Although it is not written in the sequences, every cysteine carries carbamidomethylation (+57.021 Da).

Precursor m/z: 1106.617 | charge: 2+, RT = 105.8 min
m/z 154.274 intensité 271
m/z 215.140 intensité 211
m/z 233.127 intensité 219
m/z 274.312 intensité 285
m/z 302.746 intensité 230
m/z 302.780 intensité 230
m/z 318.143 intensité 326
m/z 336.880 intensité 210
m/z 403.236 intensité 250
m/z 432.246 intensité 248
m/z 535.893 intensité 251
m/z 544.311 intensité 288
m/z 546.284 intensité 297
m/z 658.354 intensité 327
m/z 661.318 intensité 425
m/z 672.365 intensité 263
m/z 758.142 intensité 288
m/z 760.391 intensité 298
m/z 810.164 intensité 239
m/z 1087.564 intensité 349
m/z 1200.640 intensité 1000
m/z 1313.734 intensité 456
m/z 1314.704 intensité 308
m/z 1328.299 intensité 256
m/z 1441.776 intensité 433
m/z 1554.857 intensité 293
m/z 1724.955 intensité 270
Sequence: INPYGLIQILEVVVDNIGDK (confidence 99%)
Modifications: none; Chemical formula: C101H166N24O31; Monoisotopic mass: 2211.2151 Da; Bond coverage: 10 of 19; Protein's organism: Drosophila melanogaster; Precursor neutral mass: 2211.219 Da
Identified fragments:
- internal-PYG, 318.143
- y(4), 432.246
- internal-PYGLI, 544.311
- y(5), 546.284
- b(6), 658.354
- y(6), 661.318
- y(7), 760.391
- y(10), 1087.564
- y(11), 1200.640
- y(12), 1313.734
- y(13), 1441.776
- y(14), 1554.857
- y(16), 1724.955

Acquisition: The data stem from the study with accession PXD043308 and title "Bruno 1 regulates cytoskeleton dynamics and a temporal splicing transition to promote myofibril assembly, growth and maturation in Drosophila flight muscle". Organism of origin: Drosophila melanogaster. Conditions of this sample: material: flight muscle. Digestion: trypsin. Mass spectrometer Q Exactive HF, fragmentation HCD.